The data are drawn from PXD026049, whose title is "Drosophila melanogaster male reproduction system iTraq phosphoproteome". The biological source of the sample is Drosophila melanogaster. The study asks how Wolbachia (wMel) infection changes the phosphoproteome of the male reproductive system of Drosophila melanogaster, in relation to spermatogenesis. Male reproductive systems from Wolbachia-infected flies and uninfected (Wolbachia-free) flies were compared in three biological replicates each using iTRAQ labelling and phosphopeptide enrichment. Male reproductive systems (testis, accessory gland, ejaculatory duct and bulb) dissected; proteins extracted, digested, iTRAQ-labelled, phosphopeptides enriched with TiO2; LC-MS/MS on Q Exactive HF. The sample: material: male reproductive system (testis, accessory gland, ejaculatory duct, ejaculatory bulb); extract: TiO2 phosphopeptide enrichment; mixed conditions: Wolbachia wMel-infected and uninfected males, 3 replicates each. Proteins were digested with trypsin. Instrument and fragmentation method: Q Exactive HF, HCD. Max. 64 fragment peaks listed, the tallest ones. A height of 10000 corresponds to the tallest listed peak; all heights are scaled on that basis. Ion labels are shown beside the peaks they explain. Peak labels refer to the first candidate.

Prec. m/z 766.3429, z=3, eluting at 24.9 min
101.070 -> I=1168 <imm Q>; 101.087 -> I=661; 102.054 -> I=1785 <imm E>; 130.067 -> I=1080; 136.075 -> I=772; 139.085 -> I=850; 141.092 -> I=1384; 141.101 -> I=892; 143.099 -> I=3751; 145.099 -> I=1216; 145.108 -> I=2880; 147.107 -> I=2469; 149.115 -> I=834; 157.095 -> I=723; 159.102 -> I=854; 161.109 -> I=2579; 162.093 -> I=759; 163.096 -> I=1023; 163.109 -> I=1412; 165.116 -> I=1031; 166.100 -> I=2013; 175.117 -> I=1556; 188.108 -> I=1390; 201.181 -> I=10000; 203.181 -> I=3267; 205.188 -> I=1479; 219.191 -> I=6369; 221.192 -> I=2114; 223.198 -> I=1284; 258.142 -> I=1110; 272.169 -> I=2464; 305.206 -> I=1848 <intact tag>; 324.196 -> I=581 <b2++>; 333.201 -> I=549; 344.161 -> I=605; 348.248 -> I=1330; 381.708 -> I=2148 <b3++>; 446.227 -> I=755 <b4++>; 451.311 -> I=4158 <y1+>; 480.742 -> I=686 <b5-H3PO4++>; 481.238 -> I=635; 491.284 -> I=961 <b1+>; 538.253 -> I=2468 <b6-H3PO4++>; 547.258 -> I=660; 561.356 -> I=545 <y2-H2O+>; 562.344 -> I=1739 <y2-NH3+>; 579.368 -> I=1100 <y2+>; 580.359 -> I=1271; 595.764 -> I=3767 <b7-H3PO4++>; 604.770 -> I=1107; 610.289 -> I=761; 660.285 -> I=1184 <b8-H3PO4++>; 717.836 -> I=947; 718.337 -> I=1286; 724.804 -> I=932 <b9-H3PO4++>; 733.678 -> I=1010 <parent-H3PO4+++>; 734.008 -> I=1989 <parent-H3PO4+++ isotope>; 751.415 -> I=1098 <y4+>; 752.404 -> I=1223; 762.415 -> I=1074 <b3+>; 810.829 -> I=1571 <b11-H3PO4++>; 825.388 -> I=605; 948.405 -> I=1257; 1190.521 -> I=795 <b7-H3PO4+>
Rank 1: [iTRAQ8plex]-WRDES[Phospho]DDEEGDQK[iTRAQ8plex] - secure
Molecular formula: C78[13C]14H142N25[15N]2O39P
Mass error: -1.6 ppm
Matched intensity: 32%
From protein: Cytosolic Prostaglandin E synthase (cPges, Q9VH95)
Precursor neutral mass: 2296.007 Da
Order not fixed by the main ion series: S5-E9, G10-D11